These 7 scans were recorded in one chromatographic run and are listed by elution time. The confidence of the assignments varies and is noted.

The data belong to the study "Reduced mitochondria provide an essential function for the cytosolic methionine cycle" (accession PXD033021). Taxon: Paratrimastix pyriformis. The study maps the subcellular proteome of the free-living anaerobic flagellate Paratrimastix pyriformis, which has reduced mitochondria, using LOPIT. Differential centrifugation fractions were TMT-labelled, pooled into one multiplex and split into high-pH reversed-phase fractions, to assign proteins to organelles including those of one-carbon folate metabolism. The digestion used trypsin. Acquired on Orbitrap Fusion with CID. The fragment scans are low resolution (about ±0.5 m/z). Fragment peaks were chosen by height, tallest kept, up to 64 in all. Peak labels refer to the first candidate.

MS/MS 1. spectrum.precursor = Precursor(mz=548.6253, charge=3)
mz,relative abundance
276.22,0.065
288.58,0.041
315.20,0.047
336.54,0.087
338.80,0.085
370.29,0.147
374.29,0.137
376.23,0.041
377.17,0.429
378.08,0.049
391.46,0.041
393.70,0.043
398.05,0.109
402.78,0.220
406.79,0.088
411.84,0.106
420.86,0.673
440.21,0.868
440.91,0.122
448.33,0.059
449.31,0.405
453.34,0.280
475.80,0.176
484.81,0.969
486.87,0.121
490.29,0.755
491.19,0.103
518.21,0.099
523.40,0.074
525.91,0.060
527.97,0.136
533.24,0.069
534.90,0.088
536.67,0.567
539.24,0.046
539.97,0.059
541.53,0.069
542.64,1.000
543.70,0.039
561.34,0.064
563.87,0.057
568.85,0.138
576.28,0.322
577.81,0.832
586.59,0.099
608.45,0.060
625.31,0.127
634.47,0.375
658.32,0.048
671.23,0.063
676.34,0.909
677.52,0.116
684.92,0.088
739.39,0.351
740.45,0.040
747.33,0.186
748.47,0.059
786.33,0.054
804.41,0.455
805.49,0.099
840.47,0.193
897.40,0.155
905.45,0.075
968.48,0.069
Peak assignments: {"276.22": "y2+", "338.80": "y6++", "370.29": "b4++", "374.29": "y7++", "377.17": "y3+ or b1+", "393.70": "y8-H2O++", "402.78": "y8++", "440.21": "b6-H2O++", "448.33": "b2+", "449.31": "b6++", "453.34": "y9++", "475.80": "b7-H2O++", "484.81": "b7++", "490.29": "y4+", "491.19": "y4+ isotope", "533.24": "b8-H2O++", "534.90": "y10++", "561.34": "y5+", "568.85": "b9-H2O++", "576.28": "b3+", "577.81": "b9++", "625.31": "b10-H2O++ or y12-H2O++", "634.47": "y12++ or b10++", "658.32": "y6-H2O+", "676.34": "y6+", "677.52": "y6+ isotope", "684.92": "b11++", "739.39": "b4+", "740.45": "b4+ isotope", "747.33": "y7+", "748.47": "y7+ isotope", "804.41": "y8+", "805.49": "y8+ isotope", "840.47": "b5+", "897.40": "b6+", "905.45": "y9+", "968.48": "b7+"}
First choice: (+229.16)-FAQYTGAN(+0.98)ALTTR
ID confidence: near certain
Mods: a TMT 6/10/11-plex tag on the N-terminus and deamidation on N8
Monoisotopic mass: 1642.8518 Da
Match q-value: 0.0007
Protein: Small ribosomal subunit protein uS2 (PAPYR_6278, A0ABQ8UFG5)
Protein positions: 401-413

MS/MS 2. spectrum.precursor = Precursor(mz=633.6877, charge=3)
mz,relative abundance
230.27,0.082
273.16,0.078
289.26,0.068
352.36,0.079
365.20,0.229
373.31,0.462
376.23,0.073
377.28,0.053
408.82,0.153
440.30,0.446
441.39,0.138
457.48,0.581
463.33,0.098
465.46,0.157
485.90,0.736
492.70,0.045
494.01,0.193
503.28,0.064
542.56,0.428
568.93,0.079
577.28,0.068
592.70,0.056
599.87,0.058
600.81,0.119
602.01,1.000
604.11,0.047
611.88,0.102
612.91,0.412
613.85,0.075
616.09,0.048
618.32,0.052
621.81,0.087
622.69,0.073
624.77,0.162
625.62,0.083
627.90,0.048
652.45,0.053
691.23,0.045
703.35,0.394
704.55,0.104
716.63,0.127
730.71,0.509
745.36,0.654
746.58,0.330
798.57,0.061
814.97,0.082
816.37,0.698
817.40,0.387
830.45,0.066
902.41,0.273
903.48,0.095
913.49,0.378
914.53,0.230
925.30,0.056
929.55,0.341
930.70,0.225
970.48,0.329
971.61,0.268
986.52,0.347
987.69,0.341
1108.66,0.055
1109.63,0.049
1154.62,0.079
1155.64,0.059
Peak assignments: {"289.26": "y5++", "373.31": "y7++", "408.82": "y8++", "440.30": "y4+", "441.39": "y4+ isotope", "457.48": "y9++", "465.46": "b6++", "485.90": "y10++", "494.01": "b7++", "503.28": "b2+", "542.56": "y11++ or b8++", "568.93": "b9-H2O++", "577.28": "y5+", "703.35": "b4+", "730.71": "b12++", "745.36": "y7+", "816.37": "y8+ or b5+", "913.49": "y9+", "914.53": "y9+ isotope", "929.55": "b6+", "930.70": "b6+ isotope", "970.48": "y10+", "986.52": "b7+", "1154.62": "b9+", "1155.64": "b9+ isotope"}
First choice: (+229.16)-C(+57.02)LEALLGPAPAHPAPR
ID confidence: near certain
Mods: a TMT 6/10/11-plex tag on the N-terminus and carbamidomethylation on C1
Monoisotopic mass: 1898.0399 Da
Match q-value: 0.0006
Protein: CLASP N-terminal domain-containing protein (PAPYR_1986, A0ABQ8UV36)
Protein positions: 238-253
Specificity: one end was not made by the enzyme

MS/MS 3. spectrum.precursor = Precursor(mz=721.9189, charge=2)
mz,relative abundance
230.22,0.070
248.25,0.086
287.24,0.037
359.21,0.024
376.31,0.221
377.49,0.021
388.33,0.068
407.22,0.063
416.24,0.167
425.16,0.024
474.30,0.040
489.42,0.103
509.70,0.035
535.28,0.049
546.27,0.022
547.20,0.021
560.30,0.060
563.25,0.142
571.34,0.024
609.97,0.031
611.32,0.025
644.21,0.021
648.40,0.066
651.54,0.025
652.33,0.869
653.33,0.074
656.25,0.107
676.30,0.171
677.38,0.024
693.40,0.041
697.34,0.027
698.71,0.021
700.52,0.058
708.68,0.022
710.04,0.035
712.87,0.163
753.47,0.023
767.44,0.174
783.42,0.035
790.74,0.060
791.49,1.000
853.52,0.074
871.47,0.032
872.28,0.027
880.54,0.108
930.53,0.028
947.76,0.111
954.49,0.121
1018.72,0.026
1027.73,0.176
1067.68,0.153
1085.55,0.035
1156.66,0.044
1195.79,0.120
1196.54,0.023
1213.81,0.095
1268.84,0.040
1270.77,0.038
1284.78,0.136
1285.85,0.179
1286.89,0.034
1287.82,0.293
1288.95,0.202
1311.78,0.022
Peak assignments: {"287.24": "b1+", "359.21": "y1-NH3+", "376.31": "y1+", "377.49": "y1+ isotope", "388.33": "a2+", "416.24": "b2+", "489.42": "y2+", "535.28": "a3+", "563.25": "b3+", "648.40": "a4+", "652.33": "y3+", "653.33": "y3+ isotope", "676.30": "b4+", "677.38": "b4+ isotope", "712.87": "parent-H2O++", "767.44": "y4+", "791.49": "b5+", "880.54": "y5+", "954.49": "b6+", "1027.73": "y6+", "1067.68": "b7+", "1156.66": "y7+"}
First choice: (+229.16)-GEFIDYLK(+229.16)
ID confidence: near certain
Mods: a TMT 6/10/11-plex tag on the N-terminus and a TMT 6/10/11-plex tag on K8
Monoisotopic mass: 1441.8223 Da
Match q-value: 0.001
Protein: Profilin (PAPYR_7063, A0ABQ8UHU8)
Protein positions: 135-142
Specificity: one end was not made by the enzyme

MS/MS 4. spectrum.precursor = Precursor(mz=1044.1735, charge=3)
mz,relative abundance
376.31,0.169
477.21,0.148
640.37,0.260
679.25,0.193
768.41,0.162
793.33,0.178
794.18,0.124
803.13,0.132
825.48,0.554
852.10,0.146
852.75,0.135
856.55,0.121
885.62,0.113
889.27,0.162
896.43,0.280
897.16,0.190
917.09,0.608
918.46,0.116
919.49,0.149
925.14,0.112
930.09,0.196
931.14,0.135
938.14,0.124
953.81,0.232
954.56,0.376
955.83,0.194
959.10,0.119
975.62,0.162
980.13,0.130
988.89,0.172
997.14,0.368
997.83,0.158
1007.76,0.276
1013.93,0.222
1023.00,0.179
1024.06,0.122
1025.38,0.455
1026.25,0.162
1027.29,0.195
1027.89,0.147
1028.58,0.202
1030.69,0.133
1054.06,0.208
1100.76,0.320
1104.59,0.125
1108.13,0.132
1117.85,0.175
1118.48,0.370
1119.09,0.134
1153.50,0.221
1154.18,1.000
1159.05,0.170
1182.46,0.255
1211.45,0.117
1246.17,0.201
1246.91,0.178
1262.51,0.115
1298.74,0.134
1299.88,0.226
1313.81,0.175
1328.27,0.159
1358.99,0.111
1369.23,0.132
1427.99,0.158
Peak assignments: {"376.31": "y1+", "477.21": "y2+", "640.37": "y3+", "679.25": "b10++", "768.41": "y4+", "803.13": "b12++", "825.48": "y5+", "852.75": "b13++", "896.43": "y6+", "917.09": "b14++", "997.14": "b15++", "1025.38": "y7+", "1026.25": "y7+ isotope", "1118.48": "b17++", "1153.50": "b18++", "1182.46": "b19++", "1246.17": "b20++", "1298.74": "y9+", "1358.99": "y21++", "1369.23": "b22-H2O++"}
First choice: (+229.16)-LAAFC(+57.02)HAVEQ(+0.98)SC(+57.02)VEC(+57.02)IEAGQYTK(+229.16)
ID confidence: toss-up

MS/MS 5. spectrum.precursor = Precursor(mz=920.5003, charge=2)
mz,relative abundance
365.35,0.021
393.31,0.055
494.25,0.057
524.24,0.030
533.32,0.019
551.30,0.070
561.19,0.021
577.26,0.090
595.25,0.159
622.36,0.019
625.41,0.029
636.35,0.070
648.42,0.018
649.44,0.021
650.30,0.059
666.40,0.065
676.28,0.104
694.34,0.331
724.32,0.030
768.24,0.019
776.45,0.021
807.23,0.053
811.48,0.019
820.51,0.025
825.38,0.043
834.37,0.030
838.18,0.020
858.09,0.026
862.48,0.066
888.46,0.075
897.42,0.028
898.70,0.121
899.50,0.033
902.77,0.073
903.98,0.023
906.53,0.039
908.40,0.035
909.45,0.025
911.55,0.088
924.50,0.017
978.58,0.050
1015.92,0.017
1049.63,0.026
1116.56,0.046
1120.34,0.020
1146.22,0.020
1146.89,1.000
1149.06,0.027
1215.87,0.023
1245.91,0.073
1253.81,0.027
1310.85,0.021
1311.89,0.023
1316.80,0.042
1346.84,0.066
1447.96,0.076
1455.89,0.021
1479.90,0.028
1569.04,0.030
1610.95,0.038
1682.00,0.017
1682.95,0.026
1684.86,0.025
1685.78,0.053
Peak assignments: {"524.24": "b2+", "625.41": "b3+", "724.32": "b4+", "825.38": "b5+", "906.53": "b6-H2O+", "911.55": "parent-H2O++", "924.50": "b6+", "1116.56": "y10+", "1316.80": "y12+", "1479.90": "y13+"}
First choice: (+229.16)-MYTVTVPTMAVELR
ID confidence: very likely
Mods: a TMT 6/10/11-plex tag on the N-terminus
Monoisotopic mass: 1838.9837 Da
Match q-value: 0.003
Protein: Cilia- and flagella-associated protein 52 (PAPYR_7297, A0ABQ8UDE3)
Protein positions: 380-393
Specificity: one end was not made by the enzyme

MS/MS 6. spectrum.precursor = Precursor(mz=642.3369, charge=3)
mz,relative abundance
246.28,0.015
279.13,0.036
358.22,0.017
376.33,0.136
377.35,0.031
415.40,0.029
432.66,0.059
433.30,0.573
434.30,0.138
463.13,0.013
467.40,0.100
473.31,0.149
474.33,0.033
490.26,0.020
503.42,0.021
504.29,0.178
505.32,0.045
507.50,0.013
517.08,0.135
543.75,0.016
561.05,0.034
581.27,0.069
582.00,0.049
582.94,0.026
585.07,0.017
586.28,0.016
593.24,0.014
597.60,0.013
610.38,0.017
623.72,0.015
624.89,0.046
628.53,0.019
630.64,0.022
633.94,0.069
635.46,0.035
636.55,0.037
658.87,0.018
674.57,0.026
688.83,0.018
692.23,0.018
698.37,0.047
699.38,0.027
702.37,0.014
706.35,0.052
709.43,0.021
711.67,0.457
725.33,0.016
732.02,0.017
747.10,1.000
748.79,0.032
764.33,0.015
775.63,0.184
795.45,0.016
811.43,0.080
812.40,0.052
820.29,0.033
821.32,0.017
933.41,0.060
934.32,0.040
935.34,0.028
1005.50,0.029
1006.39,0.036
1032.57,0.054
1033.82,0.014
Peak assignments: {"376.33": "y1+", "377.35": "y1+ isotope", "415.40": "y2-H2O+", "433.30": "y2+", "434.30": "y2+ isotope", "467.40": "b6++", "504.29": "y3+", "505.32": "y3+ isotope", "517.08": "b7++", "581.27": "b8++", "635.46": "y4+", "711.67": "b10++", "747.10": "b11++", "775.63": "b12++", "820.29": "b5+", "821.32": "b5+ isotope", "933.41": "b6+", "934.32": "b6+ isotope", "1032.57": "b7+"}
First choice: (+229.16)-AMMEQIVEEMAGK(+229.16)
ID confidence: near certain
Mods: a TMT 6/10/11-plex tag on the N-terminus and a TMT 6/10/11-plex tag on K13
Monoisotopic mass: 1923.9874 Da
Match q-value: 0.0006
Protein: Xanthine dehydrogenase (PAPYR_7178, A0ABQ8UI25)
Protein positions: 876-888
Specificity: one end was not made by the enzyme

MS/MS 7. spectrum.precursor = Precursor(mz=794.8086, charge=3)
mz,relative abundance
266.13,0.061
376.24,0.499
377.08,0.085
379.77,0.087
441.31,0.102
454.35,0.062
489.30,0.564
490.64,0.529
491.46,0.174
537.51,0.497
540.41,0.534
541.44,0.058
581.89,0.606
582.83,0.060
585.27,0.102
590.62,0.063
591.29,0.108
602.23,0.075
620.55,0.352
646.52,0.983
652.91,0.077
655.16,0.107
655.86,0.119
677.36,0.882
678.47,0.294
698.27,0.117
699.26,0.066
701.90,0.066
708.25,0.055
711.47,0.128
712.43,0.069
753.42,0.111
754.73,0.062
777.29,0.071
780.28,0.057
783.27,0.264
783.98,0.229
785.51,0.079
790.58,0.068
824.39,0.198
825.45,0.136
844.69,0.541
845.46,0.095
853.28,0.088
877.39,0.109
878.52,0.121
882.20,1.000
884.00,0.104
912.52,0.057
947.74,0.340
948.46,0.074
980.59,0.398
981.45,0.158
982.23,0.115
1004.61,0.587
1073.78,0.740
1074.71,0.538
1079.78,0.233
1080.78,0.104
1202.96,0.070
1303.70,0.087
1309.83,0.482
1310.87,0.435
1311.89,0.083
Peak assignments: {"376.24": "y1+", "377.08": "y1+ isotope", "441.31": "b7++", "489.30": "y2+", "537.51": "y8++", "540.41": "b9++", "581.89": "b10-H2O++", "591.29": "b10++", "620.55": "y3+", "646.52": "b11-H2O++", "655.86": "b11++", "677.36": "y4+", "678.47": "y4+ isotope", "701.90": "y11++", "711.47": "b5+", "712.43": "b5+ isotope", "753.42": "b13++", "780.28": "y13++", "790.58": "y5+", "824.39": "b6+", "825.45": "b6+ isotope", "844.69": "b15-H2O++", "877.39": "y6+", "882.20": "b16++", "884.00": "y15-H2O++", "947.74": "b17++", "980.59": "b8+", "981.45": "b8+ isotope", "1073.78": "y8+", "1074.71": "y8+ isotope", "1079.78": "b9+", "1080.78": "b9+ isotope", "1303.70": "y10+", "1309.83": "b11+", "1310.87": "b11+ isotope"}
First choice: (+229.16)-N(-17.03)GTLLIGVVTEPVSLGMIK(+229.16)
ID confidence: likely